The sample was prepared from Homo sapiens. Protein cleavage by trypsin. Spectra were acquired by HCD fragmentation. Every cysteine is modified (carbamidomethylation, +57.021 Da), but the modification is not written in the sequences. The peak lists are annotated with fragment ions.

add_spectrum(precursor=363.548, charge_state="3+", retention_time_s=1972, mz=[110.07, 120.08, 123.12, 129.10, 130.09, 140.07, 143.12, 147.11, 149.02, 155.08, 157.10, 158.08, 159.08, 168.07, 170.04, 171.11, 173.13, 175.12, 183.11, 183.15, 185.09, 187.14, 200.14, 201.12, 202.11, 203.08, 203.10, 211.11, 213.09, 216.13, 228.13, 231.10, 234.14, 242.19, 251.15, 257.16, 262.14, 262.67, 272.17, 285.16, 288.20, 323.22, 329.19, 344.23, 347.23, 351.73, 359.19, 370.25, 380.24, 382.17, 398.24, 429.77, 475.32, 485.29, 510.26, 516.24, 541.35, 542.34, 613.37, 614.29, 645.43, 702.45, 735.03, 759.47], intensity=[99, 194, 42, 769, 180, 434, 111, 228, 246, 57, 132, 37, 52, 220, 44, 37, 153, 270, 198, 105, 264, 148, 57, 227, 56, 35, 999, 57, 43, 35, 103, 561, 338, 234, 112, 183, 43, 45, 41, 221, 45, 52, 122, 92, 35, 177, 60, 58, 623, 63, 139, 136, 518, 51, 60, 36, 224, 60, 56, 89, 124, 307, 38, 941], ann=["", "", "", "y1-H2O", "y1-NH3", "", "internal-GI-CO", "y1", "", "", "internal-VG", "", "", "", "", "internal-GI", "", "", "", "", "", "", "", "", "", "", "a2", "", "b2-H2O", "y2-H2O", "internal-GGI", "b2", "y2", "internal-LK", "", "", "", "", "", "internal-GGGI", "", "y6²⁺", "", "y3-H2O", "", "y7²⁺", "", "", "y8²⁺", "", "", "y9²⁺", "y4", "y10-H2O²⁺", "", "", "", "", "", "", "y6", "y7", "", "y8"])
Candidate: TEVGGGILKSK 99%
Monoisotopic mass: 1087.6237 Da | Source protein: Transmembrane protein 51 (TMEM51, Q9NW97) | Organism: Homo sapiens | Observed mass: 1087.622 Da